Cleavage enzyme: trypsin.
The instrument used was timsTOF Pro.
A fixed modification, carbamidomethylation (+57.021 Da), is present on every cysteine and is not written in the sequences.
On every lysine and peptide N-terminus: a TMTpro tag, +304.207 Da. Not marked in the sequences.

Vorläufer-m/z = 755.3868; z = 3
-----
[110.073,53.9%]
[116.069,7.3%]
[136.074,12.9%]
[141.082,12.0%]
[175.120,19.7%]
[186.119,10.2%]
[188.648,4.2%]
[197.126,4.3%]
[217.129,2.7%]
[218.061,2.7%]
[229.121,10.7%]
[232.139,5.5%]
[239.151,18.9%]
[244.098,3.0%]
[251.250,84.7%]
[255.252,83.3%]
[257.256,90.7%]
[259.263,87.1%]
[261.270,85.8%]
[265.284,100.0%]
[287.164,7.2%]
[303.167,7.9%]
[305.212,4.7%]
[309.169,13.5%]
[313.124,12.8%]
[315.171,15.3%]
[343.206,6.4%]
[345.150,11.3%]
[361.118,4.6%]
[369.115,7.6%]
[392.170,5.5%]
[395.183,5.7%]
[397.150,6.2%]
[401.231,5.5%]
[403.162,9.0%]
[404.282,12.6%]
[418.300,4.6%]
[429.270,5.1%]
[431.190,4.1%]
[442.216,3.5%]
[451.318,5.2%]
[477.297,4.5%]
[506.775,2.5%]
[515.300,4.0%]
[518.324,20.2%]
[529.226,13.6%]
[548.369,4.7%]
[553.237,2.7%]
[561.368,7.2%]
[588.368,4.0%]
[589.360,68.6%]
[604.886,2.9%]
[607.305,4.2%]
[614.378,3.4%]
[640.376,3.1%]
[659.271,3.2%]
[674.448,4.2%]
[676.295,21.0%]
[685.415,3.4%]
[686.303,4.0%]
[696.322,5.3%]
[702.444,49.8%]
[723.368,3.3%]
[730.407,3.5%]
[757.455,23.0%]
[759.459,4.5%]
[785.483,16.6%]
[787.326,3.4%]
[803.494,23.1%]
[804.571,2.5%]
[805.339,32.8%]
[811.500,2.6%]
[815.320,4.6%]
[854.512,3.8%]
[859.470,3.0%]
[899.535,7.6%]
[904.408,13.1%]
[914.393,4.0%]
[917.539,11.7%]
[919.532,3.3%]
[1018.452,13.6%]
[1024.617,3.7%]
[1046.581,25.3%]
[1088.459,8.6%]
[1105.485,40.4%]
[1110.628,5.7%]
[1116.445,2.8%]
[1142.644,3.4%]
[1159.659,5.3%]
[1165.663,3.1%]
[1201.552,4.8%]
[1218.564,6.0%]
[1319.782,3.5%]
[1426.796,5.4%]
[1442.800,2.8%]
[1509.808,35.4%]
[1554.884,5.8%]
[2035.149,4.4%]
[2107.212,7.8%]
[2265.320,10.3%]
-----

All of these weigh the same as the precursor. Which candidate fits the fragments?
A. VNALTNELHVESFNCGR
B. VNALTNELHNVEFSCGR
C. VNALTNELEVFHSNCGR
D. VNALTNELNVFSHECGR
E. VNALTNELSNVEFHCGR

E, sequence VNALTNELSNVEFHCGR.

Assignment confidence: very strong, 99%
Peaks accounted for:
* 175.120 = y1
* 232.139 = y2
* 392.170 = y3
* 529.226 = y4
* 676.295 = y5
* 805.339 = y6
* 904.408 = y7
* 1018.452 = y8
* 1105.485 = y9
* 553.237 = y9++
* 1218.564 = y10
* 404.282 = b1
* 518.324 = b2
* 589.360 = b3
* 702.444 = b4
* 803.494 = b5
* 917.539 = b6
* 1046.581 = b7
* 1159.659 = b8
* 659.271 = y5-NH3
* 787.326 = y6-H2O
* 1088.459 = y9-NH3
* 1201.552 = y10-NH3
* 685.415 = b4-NH3
* 785.483 = b5-H2O
* 899.535 = b6-H2O
* 1142.644 = b8-NH3
* 561.368 = a3
* 674.448 = a4
* 110.073 = H immonium
* 305.212 = tag ion